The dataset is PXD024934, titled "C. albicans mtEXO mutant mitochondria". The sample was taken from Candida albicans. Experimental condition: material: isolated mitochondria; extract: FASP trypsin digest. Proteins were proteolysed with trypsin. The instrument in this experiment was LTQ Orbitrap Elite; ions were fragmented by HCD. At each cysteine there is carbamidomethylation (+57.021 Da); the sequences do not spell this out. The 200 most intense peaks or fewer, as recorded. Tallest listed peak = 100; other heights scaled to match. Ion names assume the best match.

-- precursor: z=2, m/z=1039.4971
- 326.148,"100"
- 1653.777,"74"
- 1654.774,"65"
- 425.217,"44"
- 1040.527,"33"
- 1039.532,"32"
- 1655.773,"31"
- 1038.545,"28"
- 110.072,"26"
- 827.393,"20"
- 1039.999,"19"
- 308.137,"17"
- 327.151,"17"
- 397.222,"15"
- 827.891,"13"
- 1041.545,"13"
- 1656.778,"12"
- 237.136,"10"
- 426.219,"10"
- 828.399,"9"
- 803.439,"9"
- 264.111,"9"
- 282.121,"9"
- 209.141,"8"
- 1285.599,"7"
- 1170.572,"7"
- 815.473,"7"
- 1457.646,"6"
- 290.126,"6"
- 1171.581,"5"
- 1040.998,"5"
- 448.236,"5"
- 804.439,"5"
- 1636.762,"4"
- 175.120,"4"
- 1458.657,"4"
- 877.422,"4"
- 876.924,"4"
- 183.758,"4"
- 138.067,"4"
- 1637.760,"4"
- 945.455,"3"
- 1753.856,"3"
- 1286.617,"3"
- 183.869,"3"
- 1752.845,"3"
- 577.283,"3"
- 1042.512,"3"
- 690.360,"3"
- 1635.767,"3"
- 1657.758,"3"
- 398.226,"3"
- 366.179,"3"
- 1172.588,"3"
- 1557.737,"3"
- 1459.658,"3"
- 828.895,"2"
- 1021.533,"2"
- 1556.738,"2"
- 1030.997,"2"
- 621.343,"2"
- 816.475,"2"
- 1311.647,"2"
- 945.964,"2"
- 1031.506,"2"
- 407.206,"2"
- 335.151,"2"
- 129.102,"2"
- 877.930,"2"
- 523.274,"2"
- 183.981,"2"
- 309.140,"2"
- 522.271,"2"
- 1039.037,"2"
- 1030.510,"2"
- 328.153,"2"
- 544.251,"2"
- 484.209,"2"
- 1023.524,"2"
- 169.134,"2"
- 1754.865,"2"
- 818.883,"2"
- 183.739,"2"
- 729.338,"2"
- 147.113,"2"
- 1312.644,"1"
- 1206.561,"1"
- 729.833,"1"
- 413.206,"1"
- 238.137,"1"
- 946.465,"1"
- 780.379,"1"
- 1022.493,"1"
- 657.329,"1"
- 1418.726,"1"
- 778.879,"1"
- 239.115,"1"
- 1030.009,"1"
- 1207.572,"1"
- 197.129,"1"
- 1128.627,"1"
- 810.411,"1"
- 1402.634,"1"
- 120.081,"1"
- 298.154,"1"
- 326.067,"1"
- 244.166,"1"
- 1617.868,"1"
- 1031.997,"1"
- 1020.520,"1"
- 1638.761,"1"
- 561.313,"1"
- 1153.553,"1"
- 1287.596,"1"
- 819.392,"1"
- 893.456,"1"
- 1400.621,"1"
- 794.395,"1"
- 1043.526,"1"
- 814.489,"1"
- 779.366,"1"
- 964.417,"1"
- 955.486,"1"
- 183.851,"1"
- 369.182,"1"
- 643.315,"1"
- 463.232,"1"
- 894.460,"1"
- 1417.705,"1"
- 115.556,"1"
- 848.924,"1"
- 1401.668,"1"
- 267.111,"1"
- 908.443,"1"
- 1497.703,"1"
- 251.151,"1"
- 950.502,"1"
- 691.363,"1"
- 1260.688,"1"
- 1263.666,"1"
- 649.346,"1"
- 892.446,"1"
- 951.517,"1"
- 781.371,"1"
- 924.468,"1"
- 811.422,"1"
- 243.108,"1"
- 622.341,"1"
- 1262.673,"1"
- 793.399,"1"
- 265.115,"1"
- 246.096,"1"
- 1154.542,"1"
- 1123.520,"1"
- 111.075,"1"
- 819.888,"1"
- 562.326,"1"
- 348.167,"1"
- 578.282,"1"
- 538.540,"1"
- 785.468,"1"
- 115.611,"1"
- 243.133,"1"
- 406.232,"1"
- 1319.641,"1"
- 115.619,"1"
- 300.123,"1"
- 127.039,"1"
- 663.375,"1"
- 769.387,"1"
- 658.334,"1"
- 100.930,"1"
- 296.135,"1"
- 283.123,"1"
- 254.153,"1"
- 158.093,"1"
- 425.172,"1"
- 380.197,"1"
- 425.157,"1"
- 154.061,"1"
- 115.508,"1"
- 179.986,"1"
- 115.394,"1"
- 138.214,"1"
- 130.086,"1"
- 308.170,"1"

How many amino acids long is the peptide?
A total of 18 residues.

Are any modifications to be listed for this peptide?
No.

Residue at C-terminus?
Arginine, i.e. R.

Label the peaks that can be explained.
175.120 y1, 335.151 y2, 448.236 y3, 577.283 y4, 690.360 y5, 955.486 y7, 1042.512 y8, 1170.572 y9, 1285.599 y10, 643.315 y10(2+), 1400.621 y11, 1457.646 y12, 729.338 y12(2+), 1556.738 y13, 1653.777 y14, 827.393 y14(2+), 1752.845 y15, 876.924 y15(2+), 945.455 y16(2+), 326.148 b3, 425.217 b4, 522.271 b5, 621.343 b6, 793.399 b8, 1123.520 b11, 158.093 y1-NH3, 810.411 y6-NH3, 1153.553 y9-NH3, 1635.767 y14-H2O, 1636.762 y14-NH3, 818.883 y14-NH3(2+), 308.137 b3-H2O, 407.206 b4-H2O, 298.154 a3, 397.222 a4, 1030.997 precursor-NH3(2+), 169.134 VP-CO internal, 197.129 VP internal, 209.141 HV-CO internal, 237.136 HV internal, 239.115 TH internal, 243.133 LE internal, 251.151 HL internal, 254.153 PVG internal, 369.182 PVGD internal, 380.197 HLE internal, 484.209 PVGDD internal, 110.072 imm. H, 111.075 imm. H+i, 238.137 HV internal+i, 309.140 b3-H2O+i, 327.151 b3+i, 328.153 b3+2i, 398.226 a4+i, 426.219 b4+i, 578.282 y4+i, 622.341 b6+i, 691.363 y5+i, 729.833 y12(2+)+i, 819.392 y14-NH3(2+)+i, 819.888 y14-NH3(2+)+2i, 827.891 y14(2+)+i, 828.399 y14(2+)+2i, 828.895 y14(2+)+3i, 877.422 y15(2+)+i, 877.930 y15(2+)+2i, 945.964 y16(2+)+i, 946.465 y16(2+)+2i, 1031.506 precursor-NH3(2+)+i, 1171.581 y9+i, 1172.588 y9+2i, 1458.657 y12+i, 1459.658 y12+2i, 1557.737 y13+i, 1637.760 y14-NH3+i, 1638.761 y14-NH3+2i, 1654.774 y14+i, 1655.773 y14+2i, 1656.778 y14+3i, 1753.856 y15+i, 1754.865 y15+2i

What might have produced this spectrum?
STHVPVGDDQSQHLELCR, confident, 99%

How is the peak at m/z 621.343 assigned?
Peak m/z 621.343 -> b6: the first 6 residues (STHVPV), charge 1+.